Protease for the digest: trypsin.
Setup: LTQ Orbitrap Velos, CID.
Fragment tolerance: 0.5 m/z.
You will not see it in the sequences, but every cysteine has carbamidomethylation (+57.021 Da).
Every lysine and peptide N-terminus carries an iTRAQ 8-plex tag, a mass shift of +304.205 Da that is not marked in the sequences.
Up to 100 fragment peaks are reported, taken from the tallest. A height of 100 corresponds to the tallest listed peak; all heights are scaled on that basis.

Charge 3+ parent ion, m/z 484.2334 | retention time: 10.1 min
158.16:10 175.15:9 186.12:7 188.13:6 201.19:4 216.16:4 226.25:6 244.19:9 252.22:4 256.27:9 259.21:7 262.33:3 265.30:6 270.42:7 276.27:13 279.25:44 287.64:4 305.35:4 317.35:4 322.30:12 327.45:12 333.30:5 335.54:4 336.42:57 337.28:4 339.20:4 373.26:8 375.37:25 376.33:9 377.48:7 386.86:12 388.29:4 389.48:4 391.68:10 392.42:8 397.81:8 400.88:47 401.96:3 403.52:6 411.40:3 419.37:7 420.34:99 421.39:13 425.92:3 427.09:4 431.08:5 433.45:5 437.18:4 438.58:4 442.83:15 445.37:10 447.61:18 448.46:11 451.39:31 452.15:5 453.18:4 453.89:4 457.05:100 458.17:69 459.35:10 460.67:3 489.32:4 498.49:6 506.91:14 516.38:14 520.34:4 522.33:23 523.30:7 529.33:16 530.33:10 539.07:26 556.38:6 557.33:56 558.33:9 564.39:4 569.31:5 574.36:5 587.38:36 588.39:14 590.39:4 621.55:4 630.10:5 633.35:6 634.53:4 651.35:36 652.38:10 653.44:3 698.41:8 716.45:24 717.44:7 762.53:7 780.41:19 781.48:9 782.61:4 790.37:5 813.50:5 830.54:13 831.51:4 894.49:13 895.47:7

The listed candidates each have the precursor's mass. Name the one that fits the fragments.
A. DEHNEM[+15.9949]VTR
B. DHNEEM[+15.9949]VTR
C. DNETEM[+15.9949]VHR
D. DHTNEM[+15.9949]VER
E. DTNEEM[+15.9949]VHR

Candidate B, DHNEEM[+15.9949]VTR. Count the b and y ions that match: 12 for A, 17 for B, 7 for C, 11 for D and 6 for E.

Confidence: 0.99
Fragment annotation: 158.16 is y1-NH3, 175.15 is y1, 259.21 is y2-NH3, 276.27 is y2, 279.25 is b2(2+), 336.42 is b3(2+), 375.37 is y3, 400.88 is b4(2+), 420.34 is b1, 421.39 is b1 13C, 516.38 is y8(2+), 522.33 is y4, 523.30 is y4 13C, 529.33 is a2, 539.07 is b6(2+), 557.33 is b2, 558.33 is b2 13C, 651.35 is y5, 652.38 is y5 13C, 780.41 is y6, 781.48 is y6 13C, 894.49 is y7, 895.47 is y7 13C